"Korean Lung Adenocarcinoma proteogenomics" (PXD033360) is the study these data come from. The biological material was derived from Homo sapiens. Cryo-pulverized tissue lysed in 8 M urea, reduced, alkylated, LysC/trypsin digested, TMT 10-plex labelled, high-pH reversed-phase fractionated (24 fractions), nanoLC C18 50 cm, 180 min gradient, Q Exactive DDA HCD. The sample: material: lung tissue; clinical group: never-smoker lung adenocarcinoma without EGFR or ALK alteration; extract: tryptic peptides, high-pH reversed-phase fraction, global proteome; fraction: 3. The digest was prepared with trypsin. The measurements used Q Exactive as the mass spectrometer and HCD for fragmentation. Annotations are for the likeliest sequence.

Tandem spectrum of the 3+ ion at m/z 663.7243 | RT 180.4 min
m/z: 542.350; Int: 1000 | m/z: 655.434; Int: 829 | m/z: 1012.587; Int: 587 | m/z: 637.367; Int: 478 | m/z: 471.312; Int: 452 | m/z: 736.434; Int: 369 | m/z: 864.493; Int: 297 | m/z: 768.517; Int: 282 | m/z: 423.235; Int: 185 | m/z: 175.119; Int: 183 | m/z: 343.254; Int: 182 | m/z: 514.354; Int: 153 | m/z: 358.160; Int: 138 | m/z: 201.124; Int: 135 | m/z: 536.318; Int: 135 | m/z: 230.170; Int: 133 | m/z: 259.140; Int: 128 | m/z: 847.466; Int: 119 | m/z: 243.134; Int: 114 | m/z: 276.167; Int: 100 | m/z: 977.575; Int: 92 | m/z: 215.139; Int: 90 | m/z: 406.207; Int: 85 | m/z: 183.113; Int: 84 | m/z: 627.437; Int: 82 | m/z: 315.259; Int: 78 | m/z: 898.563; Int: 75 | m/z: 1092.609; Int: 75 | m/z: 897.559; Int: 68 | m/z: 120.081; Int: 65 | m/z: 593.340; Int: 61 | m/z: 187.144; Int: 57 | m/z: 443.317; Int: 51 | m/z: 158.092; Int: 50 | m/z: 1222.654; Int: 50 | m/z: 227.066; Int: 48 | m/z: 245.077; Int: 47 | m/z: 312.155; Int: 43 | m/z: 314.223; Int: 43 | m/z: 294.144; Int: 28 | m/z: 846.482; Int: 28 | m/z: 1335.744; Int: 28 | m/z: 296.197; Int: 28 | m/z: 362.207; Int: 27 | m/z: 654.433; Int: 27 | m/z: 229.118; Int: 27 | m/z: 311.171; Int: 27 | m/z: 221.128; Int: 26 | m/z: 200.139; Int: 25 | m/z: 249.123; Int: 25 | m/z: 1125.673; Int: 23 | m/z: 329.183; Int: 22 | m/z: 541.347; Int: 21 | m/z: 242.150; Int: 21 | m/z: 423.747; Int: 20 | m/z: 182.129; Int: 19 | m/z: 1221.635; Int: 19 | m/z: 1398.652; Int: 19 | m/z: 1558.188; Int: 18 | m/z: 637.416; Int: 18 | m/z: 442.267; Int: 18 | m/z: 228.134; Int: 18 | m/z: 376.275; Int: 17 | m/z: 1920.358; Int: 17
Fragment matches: imm. F (120.08), y1-17 (158.09), y1 (175.12), int. VT-18 (183.11), int. TL-28 (187.14), int. QV-28 (200.14), int. VT (201.12), int. TL (215.14), int. FT-28 (221.13), int. ED-18 (227.07), int. QV (228.13), int. DI (229.12), intact tag (230.17), int. IQ (242.15), int. LE (243.13), int. ED (245.08), int. FT (249.12), y2-17 (259.14), y2 (276.17), int. QVT-18 (311.17), a1 (315.26), int. QVT (329.18), b1 (343.25), int. LED (358.16), int. TLF (362.21), y3-17 (406.21), y3 (423.24), y7-18^2+ (423.75), int. IQVT (442.27), a2 (443.32), b2 (471.31), a3 (514.35), y4 (536.32), b3 (542.35), a4 (627.44), y5 (637.37), b4 (655.43), y6 (736.43), b5 (768.52), y7-18 (846.48), y7-17 (847.47), y7 (864.49), b6 (897.56), b6 13C (898.56), y8 (977.58), b7 (1012.59), y9 (1092.61), b8 (1125.67)
Proposed peptide: (tmt)-LQAILEDIQVTLFTR (0.99)
Mods: a TMT 6/10/11-plex tag on the N-terminus
Error: +0.1 ppm
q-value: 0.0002
Species: Homo sapiens
Neutral mass: 1988.151 Da
Stretches of unproven order: none